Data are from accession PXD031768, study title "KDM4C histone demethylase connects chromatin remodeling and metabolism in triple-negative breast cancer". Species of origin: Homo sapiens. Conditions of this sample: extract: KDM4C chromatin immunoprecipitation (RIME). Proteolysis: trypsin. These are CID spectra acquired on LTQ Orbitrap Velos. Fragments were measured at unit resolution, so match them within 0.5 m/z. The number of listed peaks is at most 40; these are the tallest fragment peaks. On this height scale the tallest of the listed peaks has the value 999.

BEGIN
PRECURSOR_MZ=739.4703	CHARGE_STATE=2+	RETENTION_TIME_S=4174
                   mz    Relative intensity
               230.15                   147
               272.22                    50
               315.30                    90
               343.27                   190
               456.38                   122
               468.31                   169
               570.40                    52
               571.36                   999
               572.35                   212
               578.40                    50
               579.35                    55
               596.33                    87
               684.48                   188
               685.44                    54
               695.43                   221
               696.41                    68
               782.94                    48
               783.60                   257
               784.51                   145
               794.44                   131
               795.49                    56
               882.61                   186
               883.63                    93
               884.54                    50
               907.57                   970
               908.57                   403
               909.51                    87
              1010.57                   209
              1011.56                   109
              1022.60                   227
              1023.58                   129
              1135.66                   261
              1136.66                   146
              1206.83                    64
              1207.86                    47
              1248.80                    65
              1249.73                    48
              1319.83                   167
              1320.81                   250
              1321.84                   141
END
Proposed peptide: [TMT6plex]-LLDLVVQPVPR (0.99)
Mods: a TMT 6/10/11-plex tag on the N-terminus
Error: +2.0 ppm
Cleavages seen: 8 of 10
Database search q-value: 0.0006
Species: Homo sapiens
Observed mass: 1476.926 Da
Ion assignments: 272.22 y2, 315.30 a1, 343.27 b1, 456.38 b2, 468.31 y4, 571.36 b3, 572.35 b3 isotope, 578.40 y5-H2O, 579.35 y5-NH3, 596.33 y5, 684.48 b4, 685.44 b4 isotope, 695.43 y6, 696.41 y6 isotope, 783.60 b5, 784.51 b5 isotope, 794.44 y7, 795.49 y7 isotope, 882.61 b6, 883.63 b6 isotope, 907.57 y8, 908.57 y8 isotope, 1010.57 b7, 1011.56 b7 isotope, 1022.60 y9, 1023.58 y9 isotope, 1135.66 y10, 1136.66 y10 isotope, 1206.83 b9, 1207.86 b9 isotope